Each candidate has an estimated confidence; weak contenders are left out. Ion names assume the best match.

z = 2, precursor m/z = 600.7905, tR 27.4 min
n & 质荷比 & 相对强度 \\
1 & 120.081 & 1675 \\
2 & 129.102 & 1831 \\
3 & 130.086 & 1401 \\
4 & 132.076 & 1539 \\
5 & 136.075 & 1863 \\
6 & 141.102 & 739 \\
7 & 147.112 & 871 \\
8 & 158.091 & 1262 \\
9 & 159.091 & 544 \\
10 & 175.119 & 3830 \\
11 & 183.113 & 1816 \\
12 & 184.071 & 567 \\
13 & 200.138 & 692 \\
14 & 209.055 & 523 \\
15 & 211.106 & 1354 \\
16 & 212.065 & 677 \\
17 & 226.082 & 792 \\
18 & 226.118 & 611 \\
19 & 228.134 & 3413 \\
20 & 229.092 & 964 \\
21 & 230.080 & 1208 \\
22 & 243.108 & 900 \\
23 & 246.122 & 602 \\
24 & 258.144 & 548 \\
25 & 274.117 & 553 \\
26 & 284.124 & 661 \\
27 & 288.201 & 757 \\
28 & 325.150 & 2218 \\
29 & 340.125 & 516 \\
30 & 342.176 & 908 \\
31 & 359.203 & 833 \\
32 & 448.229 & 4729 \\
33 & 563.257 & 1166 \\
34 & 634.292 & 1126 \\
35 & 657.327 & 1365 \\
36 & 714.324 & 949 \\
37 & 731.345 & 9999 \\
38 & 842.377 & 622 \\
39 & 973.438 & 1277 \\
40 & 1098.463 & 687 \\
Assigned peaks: 175.119 = y1+ +R, 448.229 = y3+ +SW, 563.257 = y4+ +D, 634.292 = y5+ +A, 731.345 = y6+ +P, 973.438 = y8+ +NQ, 228.134 = b2+ +LN, 342.176 = b3+ +N, 158.091 = y1-NH3+, 714.324 = y6-NH3+, 842.377 = y7-NH3+, 211.106 = b2-NH3+, 325.150 = b3-NH3+, 200.138 = a2+, 226.118 = int QP, 229.092 = int NN, 243.108 = int NQ, 246.122 = int SW-CO, 274.117 = int SW, 284.124 = int PAD, 159.091 = imm(W)
Rank 1: LNNQPADSWR
Confidence in the match: very high, 99%
Mods: none
Molecular formula: C51H77N17O17
Calculated mass: 1199.5683 Da
Mass error: -1.6 ppm
Explained intensity: 66%
Backbone bonds with an ion: 7 of 9
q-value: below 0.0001
Protein's organism: Proteus mirabilis
Order not shown by the fragments: L1-N2, S8-W9

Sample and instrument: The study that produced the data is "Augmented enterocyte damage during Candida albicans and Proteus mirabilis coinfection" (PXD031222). Organisms in this study: Candida albicans and Proteus mirabilis HI4320. The protease used was trypsin. Measured on Q Exactive HF.